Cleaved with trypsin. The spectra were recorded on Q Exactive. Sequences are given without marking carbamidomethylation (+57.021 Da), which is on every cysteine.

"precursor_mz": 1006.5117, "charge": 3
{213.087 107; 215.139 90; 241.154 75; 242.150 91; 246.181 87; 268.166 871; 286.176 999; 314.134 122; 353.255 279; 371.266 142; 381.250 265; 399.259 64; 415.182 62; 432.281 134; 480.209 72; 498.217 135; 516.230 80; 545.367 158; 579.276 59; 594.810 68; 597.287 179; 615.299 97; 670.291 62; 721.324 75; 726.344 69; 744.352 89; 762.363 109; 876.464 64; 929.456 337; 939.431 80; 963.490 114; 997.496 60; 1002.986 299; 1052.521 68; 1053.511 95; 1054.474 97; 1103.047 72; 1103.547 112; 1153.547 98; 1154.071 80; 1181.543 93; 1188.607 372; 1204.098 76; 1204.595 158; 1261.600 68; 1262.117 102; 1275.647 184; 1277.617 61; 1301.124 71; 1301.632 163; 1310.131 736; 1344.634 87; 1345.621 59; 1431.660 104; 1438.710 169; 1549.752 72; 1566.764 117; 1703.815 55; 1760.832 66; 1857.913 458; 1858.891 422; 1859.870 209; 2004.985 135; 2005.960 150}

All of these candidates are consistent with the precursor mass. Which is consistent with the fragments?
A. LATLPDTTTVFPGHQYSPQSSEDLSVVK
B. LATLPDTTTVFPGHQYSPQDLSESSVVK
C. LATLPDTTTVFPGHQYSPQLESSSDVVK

The answer is A, LATLPDTTTVFPGHQYSPQSSEDLSVVK.

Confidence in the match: almost certain
Peak identities:
| m/z | ion |
|---|---|
| 213.087 | int PD |
| 215.139 | int TL |
| 246.181 | y2 |
| 268.166 | b3-H2O |
| 286.176 | b3 |
| 314.134 | int PDT |
| 371.266 | a4 |
| 381.250 | b4-H2O |
| 399.259 | b4 |
| 415.182 | int PDTT |
| 432.281 | y4 |
| 516.230 | int PDTTT |
| 545.367 | y5 |
| 594.810 | y11^2 |
| 615.299 | int PDTTTV |
| 670.291 | int PGHQYS |
| 876.464 | y8 |
| 929.456 | y17^2 |
| 963.490 | y9 |
| 1002.986 | y18^2 |
| 1052.521 | y19^2 |
| 1103.047 | y20^2 |
| 1103.547 | y20^2+i |
| 1153.547 | y21^2 |
| 1188.607 | y11 |
| 1204.098 | y22^2 |
| 1204.595 | y22^2+i |
| 1261.600 | y23^2 |
| 1275.647 | y12 |
| 1301.124 | y24-H2O^2 |
| 1301.632 | y24-NH3^2 |
| 1310.131 | y24^2 |
| 1438.710 | y13 |
| 1549.752 | y14-NH3 |
| 1566.764 | y14 |
| 1703.815 | y15 |
| 1760.832 | y16 |
| 1857.913 | y17 |
| 2004.985 | y18 |